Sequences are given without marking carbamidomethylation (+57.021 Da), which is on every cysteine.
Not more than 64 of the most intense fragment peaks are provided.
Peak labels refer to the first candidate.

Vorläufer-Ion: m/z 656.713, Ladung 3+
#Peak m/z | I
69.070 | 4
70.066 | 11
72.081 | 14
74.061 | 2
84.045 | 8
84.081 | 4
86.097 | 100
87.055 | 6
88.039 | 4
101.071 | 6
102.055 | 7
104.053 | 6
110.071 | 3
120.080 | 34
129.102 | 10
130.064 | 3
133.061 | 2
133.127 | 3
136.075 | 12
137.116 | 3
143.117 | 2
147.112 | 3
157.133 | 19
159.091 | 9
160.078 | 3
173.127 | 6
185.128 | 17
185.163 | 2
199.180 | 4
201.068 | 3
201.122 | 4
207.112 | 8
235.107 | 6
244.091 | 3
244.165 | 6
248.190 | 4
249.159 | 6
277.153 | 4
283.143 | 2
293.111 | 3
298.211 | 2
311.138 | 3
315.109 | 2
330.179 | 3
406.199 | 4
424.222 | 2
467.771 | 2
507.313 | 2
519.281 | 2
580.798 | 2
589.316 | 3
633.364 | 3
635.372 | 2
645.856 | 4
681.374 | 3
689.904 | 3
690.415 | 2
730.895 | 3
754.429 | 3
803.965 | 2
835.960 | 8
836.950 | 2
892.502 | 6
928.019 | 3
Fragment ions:
m/z 86.097: L/I immonium
m/z 120.080: F immonium
m/z 157.133: a2
m/z 185.128: b2
m/z 72.081: V immonium
m/z 136.075: Y immonium
m/z 129.102: y1-H2O
m/z 84.045: E-H2O immonium
m/z 835.960: y14(2+)
m/z 102.055: E immonium
m/z 892.502: y15(2+)
m/z 104.053: M immonium
m/z 249.159: int(IY-CO)
m/z 277.153: int(IY)
m/z 84.081: K-NH3 immonium
m/z 147.112: y1
m/z 754.429: y13(2+)
m/z 689.904: y12(2+)
m/z 928.019: y16(2+)
m/z 293.111: int(YE)
m/z 633.364: y11(2+)
m/z 519.281: int(IYEL)
m/z 298.211: b3
m/z 74.061: y1(2+)
m/z 803.965: y14-CH4SO(2+)
Call: IAIYELLFKEGVM[+15.9949]VAKK - very likely, 90%
Mods: oxidation on M13
Intensity explained: 65%
Taxon: Homo sapiens
Measured neutral mass: 1967.117 Da
Residues the ladder does not order: L7-K16

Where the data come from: Biological source: Homo sapiens. Recorded for this sample: strain: U2OS; material: cells; method: SILAC labelling, Q Exactive. Protease for the digest: trypsin. The spectra were recorded with HCD fragmentation.